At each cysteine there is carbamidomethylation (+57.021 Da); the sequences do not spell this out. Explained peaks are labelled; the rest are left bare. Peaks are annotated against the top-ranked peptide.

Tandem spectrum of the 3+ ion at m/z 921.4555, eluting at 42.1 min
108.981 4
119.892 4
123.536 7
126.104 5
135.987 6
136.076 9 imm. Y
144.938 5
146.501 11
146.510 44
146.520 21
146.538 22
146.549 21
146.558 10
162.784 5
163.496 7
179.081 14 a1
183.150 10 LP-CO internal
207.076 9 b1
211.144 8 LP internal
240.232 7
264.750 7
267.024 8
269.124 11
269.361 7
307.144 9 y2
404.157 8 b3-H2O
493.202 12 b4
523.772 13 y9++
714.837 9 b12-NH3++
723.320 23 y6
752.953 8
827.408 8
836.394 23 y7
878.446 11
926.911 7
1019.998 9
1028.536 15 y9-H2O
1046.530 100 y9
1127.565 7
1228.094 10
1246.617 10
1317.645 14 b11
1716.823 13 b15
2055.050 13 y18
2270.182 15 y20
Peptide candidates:
1) [Carbamyl]-YTNANTPDRLQQASLPLLSNTNCK [0.40]
Precursor neutral mass: 2761.345 Da

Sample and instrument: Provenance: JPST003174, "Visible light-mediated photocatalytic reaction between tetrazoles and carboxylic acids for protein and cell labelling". Sample details: material: chymotrypsinogen protein. Proteins were digested with trypsin. Peptide fragmentation: HCD.